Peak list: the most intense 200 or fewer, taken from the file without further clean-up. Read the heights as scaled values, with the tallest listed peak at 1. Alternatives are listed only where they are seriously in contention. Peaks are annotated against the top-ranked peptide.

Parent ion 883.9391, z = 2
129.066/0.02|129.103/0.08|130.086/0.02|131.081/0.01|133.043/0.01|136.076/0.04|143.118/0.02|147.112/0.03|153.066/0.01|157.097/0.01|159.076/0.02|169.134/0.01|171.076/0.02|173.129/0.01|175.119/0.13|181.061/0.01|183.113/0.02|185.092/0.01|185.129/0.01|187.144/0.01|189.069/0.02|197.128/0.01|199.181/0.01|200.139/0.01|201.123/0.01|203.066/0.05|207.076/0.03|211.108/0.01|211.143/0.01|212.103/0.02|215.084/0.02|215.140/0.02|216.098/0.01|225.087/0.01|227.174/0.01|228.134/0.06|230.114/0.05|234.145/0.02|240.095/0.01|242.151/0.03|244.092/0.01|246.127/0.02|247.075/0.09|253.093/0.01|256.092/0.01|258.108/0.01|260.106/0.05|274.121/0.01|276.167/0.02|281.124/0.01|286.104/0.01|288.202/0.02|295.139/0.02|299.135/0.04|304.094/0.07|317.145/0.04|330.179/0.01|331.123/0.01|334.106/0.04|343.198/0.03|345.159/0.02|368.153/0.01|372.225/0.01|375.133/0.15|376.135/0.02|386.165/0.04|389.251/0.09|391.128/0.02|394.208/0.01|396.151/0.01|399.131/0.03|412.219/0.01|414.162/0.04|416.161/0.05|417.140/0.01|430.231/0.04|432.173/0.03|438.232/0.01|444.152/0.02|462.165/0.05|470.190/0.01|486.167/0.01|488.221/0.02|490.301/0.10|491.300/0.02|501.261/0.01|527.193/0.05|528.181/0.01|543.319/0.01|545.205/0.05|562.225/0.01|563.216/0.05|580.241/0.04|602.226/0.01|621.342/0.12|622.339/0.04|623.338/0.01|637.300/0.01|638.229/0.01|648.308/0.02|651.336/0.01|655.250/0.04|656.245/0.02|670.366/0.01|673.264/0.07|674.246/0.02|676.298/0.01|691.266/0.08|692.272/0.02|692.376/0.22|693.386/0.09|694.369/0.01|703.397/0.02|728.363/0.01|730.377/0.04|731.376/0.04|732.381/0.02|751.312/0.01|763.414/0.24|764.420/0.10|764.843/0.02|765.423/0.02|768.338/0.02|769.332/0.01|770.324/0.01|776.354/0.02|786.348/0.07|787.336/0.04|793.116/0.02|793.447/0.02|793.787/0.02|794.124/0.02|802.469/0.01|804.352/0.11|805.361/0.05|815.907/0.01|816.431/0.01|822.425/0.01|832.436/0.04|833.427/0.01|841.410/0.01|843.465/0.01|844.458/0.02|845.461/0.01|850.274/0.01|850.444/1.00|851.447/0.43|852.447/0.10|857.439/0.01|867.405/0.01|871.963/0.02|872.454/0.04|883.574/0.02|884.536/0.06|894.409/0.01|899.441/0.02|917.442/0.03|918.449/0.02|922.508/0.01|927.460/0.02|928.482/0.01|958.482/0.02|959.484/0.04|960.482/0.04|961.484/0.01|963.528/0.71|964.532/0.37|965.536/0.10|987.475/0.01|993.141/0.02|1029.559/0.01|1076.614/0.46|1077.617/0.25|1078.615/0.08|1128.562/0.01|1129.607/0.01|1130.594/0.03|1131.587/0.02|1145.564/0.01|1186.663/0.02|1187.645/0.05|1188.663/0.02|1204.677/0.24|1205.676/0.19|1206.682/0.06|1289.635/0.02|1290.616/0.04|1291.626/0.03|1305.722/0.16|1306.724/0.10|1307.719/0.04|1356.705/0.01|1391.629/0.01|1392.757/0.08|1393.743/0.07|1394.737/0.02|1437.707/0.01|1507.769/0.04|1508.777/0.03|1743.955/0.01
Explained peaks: 850.444 (y8), 963.528 (y9), 1076.614 (y10), 851.447 (y8 iso1), 964.532 (y9 iso1), 1077.617 (y10 iso1), 1204.677 (y11), 763.414 (y7), 692.376 (y6), 1205.676 (y11 iso1), 1305.722 (y12), 375.133 (b4), 175.119 (y1), 621.342 (y5), 804.352 (b8), 1306.724 (y12 iso1), 852.447 (y8 iso2), 490.301 (y4), 965.536 (y9 iso2), 764.420 (y7 iso1), 389.251 (y3), 693.386 (y6 iso1), 247.075 (internal MD), 1392.757 (y13), 691.266 (b7), 1078.615 (y10 iso2), 673.264 (b7-18), 304.094 (internal GMD), 786.348 (b8-18), 1206.682 (y11 iso2), 462.165 (b5), 805.361 (b8 iso1), 203.066 (internal DS), 545.205 (b6-18), 1187.645 (y11-17), 260.106 (b3), 563.216 (b6), 230.114 (internal TQ), 1507.769 (y14), 317.145 (internal STQ), 334.106 (internal MDS), 832.436 (y8-18), 1307.719 (y12 iso2), 299.135 (internal STQ-18), 430.231 (internal STQL), 787.336 (b8-17), 1508.777 (y14 iso1), 242.151 (internal QL), 432.173 (internal DSTQ), 343.198 (internal TQL), 917.442 (b9), 765.423 (y7 iso2), 288.202 (y2), 189.069 (internal GM), 212.103 (internal TQ-18), 899.441 (b9-18), 129.066 (b2), 444.152 (b5-18), 376.135 (b4 iso1), 159.076 (internal SA), 183.113 (internal IS-18), 692.272 (b7 iso1), 491.300 (y4 iso1), 918.449 (b9 iso1), 215.140 (internal TI), 1186.663 (y11-18), 674.246 (b7-17), 391.128 (internal GMDS), 131.081 (internal SA-28), 227.174 (internal LI), 187.144 (internal TI-28), 833.427 (y8-17), 173.129 (internal IS-28), 197.128 (internal TI-18), 199.181 (internal LI-28), 274.121 (internal AAM), 201.123 (internal IS), 372.225 (y3-17)
Putative peptide: AGMDSTQLISAAMTTIR
Confidence: 99%
PTMs: none
Cleavages seen: 15 of 16
Source protein: Ubiquinone biosynthesis protein (NEMVEDRAFT_v1g193777, A7SUS2)
Taxon: Nematostella vectensis
Neutral mass: 1765.864 Da

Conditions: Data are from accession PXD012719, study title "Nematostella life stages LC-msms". The specimen is from Nematostella vectensis. Protease used: trypsin. The instrument was Q Exactive, and the fragmentation method was HCD.